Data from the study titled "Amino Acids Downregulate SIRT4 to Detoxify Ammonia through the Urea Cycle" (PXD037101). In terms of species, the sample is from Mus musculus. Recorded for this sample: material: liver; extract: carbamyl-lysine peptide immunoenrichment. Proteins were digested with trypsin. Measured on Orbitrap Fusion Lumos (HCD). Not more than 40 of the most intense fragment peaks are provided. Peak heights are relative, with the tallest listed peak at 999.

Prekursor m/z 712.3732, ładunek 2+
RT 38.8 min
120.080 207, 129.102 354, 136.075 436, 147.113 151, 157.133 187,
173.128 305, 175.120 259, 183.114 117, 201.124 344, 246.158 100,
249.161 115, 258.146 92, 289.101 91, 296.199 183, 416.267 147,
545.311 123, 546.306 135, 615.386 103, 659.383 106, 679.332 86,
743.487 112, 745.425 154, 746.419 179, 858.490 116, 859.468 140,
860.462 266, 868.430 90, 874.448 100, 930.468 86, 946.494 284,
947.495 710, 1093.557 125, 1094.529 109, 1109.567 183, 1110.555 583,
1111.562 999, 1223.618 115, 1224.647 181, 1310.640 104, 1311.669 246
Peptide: ISIYSN[+0.9840]SIEAVAR
Confidence in the match: fairly confident
Not ruled out: none in contention
PTMs: deamidation on N6; Calculated mass: 1422.7355 Da; Share of listed intensity explained: 50%; Backbone bonds with an ion: 10 of 12; Source protein: Phospholipid-transporting ATPase 11C (Atp11c, Q9QZW0); Taxon: Mus musculus; Precursor neutral mass: 1422.732 Da
Peak annotations: 175.120 = y1 | 246.158 = y2 | 416.267 = y4 | 545.311 = y5 | 745.425 = y7 | 860.462 = y8 | 947.495 = y9 | 1110.555 = y10 | 1223.618 = y11 | 1310.640 = y12 | 201.124 = b2 | 679.332 = b6 | 930.468 = y9-NH3 | 183.114 = b2-H2O | 296.199 = b3-H2O | 546.306 = b5-H2O | 173.128 = a2 | 136.075 = immonium Y